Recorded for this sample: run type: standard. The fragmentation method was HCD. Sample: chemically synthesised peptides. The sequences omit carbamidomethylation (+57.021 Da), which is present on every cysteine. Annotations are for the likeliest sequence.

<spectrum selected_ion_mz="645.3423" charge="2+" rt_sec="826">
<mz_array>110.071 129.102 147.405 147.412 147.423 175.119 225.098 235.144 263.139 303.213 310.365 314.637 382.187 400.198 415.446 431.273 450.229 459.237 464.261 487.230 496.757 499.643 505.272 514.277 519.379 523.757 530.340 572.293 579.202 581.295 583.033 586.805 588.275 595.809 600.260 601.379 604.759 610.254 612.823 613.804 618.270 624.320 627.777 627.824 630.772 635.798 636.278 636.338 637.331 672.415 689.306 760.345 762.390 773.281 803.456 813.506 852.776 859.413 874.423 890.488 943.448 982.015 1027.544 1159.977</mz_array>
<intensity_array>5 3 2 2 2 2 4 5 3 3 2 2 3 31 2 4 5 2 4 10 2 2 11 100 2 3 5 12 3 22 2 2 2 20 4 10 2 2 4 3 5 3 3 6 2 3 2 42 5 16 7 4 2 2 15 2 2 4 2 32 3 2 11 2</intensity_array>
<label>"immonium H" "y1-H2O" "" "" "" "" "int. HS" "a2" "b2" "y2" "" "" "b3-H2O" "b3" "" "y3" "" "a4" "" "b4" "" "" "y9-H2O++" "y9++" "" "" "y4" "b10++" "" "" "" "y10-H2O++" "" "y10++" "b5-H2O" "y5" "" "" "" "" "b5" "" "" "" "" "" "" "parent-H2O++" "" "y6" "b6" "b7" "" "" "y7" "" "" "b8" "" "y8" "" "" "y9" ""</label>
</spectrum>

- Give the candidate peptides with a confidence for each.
  VYHSMAAVQRK
Match probability: 0.99

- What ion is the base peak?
  Identity of m/z 514.277: y9++ - the last 9 residues (HSMAAVQRK), charge 2+.

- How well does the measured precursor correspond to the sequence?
  The calculated value is m/z 645.3428, and the resulting error is -0.8 ppm.